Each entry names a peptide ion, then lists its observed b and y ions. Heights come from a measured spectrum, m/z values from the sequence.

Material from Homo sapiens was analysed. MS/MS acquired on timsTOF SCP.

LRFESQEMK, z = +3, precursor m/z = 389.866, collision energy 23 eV
278.153 : 100 [y2]
535.254 : 77 [y4]
546.303 : 76 [b4]
417.261 : 75 [b3]
527.753 : 71 [y8++]
622.286 : 53 [y5]
890.437 : 46 [b7]
751.329 : 44 [y6]

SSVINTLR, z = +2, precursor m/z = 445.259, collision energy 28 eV
503.294 : 100 [y4]
616.378 : 90 [y5]
288.203 : 38 [y2]
389.251 : 24 [y3]
802.478 : 24 [y7]
274.140 : 18 [b3]
715.446 : 16 [y6]

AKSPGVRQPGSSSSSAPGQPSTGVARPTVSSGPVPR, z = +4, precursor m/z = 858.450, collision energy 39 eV
742.876 : 100 [b16++]
1009.543 : 100 [y21++]
663.842 : 94 [b14++]
1053.059 : 92 [y22++]
576.828 : 88 [y11++]
832.958 : 84 [y17++]
707.358 : 83 [b15++]
883.943 : 79 [b19++]
498.777 : 77 [y10++]
791.403 : 76 [b17++]
974.024 : 73 [y20++]
620.326 : 67 [b13++]
824.474 : 61 [b8]
819.913 : 58 [b18++]
468.293 : 53 [y4]
925.498 : 49 [y19++]
978.548 : 37 [b10]

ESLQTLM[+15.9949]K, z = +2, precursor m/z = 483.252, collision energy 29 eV
508.280 : 100 [y4]
458.225 : 74 [b4]
636.339 : 69 [y5]
559.272 : 61 [b5]
330.166 : 55 [b3]
749.423 : 50 [y6]
407.232 : 35 [y3]

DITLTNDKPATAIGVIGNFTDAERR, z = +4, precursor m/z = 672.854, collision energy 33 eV
810.429 : 100 [y15++]
1123.580 : 94 [y21++]
894.474 : 86 [y17++]
724.386 : 83 [y13++]
667.844 : 77 [y12++]
845.947 : 75 [y16++]
639.333 : 72 [y11++]
533.257 : 62 [y9++]
330.166 : 61 [b3]
894.443 : 60 [y7]
504.746 : 59 [y8++]
589.799 : 59 [y10++]
773.368 : 55 [b7]
1241.637 : 52 [b12]
531.300 : 40 [y4]
544.298 : 35 [b5]
759.905 : 13 [y14++]

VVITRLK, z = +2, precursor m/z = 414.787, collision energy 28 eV
630.430 : 100 [y5]
517.346 : 95 [y4]
729.498 : 49 [y6]
416.298 : 48 [y3]
260.197 : 47 [y2]

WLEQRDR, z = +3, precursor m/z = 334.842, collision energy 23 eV
290.146 : 100 [y2]
408.720 : 94 [y6++]
287.656 : 79 [y4++]
352.178 : 77 [y5++]
703.348 : 72 [y5]
557.272 : 55 [b4]
574.306 : 32 [y4]